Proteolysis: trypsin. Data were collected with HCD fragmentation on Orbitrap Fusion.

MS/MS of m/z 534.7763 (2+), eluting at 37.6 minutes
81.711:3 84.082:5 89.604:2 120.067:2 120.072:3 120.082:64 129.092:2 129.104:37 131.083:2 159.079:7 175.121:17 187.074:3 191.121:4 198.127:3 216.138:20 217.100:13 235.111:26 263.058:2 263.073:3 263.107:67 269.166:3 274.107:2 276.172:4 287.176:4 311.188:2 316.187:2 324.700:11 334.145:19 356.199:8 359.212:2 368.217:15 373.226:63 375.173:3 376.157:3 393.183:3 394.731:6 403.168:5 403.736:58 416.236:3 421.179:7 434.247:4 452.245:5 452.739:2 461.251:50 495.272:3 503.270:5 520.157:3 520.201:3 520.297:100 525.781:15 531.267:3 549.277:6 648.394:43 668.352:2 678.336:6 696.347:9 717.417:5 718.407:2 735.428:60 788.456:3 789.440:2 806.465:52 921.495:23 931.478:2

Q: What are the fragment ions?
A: {"84.082": "K-NH3 immonium", "120.082": "F immonium", "131.083": "int(AS-CO)", "159.079": "int(AS)", "175.121": "y1", "187.074": "int(DA)", "198.127": "int(SK-H2O)", "216.138": "int(SK)", "235.111": "a2", "263.107": "b2", "269.166": "int(ASK-H2O)", "274.107": "int(DAS)", "276.172": "y2", "287.176": "int(ASK)", "316.187": "y5-NH3++", "324.700": "y5++", "334.145": "b3", "356.199": "y3-NH3", "359.212": "y6-H2O++", "368.217": "y6++", "373.226": "y3", "393.183": "a4", "394.731": "y7-H2O++", "403.168": "b4-H2O", "403.736": "y7++", "421.179": "b4", "434.247": "int(ASKF)", "452.245": "y8-H2O++", "452.739": "y8-NH3++", "461.251": "y8++", "503.270": "y4-NH3", "520.297": "y4", "525.781": "precursor-H2O++", "531.267": "b5-H2O", "549.277": "b5", "648.394": "y5", "668.352": "a6", "678.336": "b6-H2O", "696.347": "b6", "717.417": "y6-H2O", "718.407": "y6-NH3", "735.428": "y6", "788.456": "y7-H2O", "789.440": "y7-NH3", "806.465": "y7", "921.495": "y8"}

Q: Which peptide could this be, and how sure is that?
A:
  FDASKFPTR - 99%

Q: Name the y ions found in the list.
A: y1, y2, y3, y4, y5, y6, y7 and y8.

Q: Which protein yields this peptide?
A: 3-oxoacyl-[acyl-carrier-protein] synthase I, chloroplastic (KAS1, P52410), residues 98 to 106 (other genes whose proteins hold it: 1).

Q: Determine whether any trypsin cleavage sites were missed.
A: 1 left uncut: after K5.

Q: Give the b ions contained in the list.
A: b2, b3, b4, b5 and b6.